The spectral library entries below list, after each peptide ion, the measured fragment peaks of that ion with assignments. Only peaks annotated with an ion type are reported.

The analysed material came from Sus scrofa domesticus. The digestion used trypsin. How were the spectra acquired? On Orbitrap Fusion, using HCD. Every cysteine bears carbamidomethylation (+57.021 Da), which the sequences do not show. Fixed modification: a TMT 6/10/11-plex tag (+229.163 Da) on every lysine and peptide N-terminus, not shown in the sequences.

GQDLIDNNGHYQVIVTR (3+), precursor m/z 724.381
m/z 1156.580 | y 11 | ion b9
m/z 1099.555 | y 7 | ion b8
m/z 1072.589 | y 9 | ion y9
m/z 1015.567 | y 8 | ion y8
m/z 878.510 | y 41 | ion y7
m/z 871.472 | y 24 | ion b6
m/z 756.445 | y 14 | ion b5
m/z 715.446 | y 30 | ion y6
m/z 647.324 | y 8 | ion b10 2+
m/z 643.362 | y 34 | ion b4
m/z 587.387 | y 13 | ion y5
m/z 530.277 | y 49 | ion b3
m/z 488.319 | y 14 | ion y4
m/z 375.235 | y 9 | ion y3
m/z 230.170 | y 100 | ion cleaved tag
m/z 175.119 | y 37 | ion y1
m/z 158.092 | y 10 | ion y1-NH3
m/z 136.075 | y 9 | ion Y immonium
m/z 110.071 | y 82 | ion H immonium
m/z 101.071 | y 8 | ion Q immonium
Probability: 0.90

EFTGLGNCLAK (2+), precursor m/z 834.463
m/z 1309.707 | y 17 | ion y10
m/z 1292.651 | y 9 | ion b10
m/z 1221.608 | y 10 | ion b9
m/z 1162.640 | y 16 | ion y9
m/z 1108.526 | y 17 | ion b8
m/z 1080.531 | y 8 | ion a8
m/z 1061.595 | y 19 | ion y8
m/z 1004.574 | y 10 | ion y7
m/z 948.497 | y 14 | ion b7
m/z 891.489 | y 41 | ion y6
m/z 825.952 | y 35 | ion prec-NH3 2+
m/z 825.457 | y 17 | ion prec-H2O 2+
m/z 777.431 | y 26 | ion b5
m/z 749.436 | y 20 | ion a5
m/z 720.424 | y 16 | ion y4
m/z 664.348 | y 42 | ion b4
m/z 607.327 | y 32 | ion b3
m/z 579.331 | y 8 | ion a3
m/z 560.396 | y 17 | ion y3
m/z 506.281 | y 43 | ion b2
m/z 478.285 | y 21 | ion a2
m/z 447.312 | y 43 | ion y2
m/z 445.186 | y 4 | ion LGNC internal
m/z 376.275 | y 61 | ion y1
m/z 359.212 | y 86 | ion b1
m/z 331.217 | y 30 | ion a1
m/z 230.169 | y 100 | ion cleaved tag
Probability: 0.99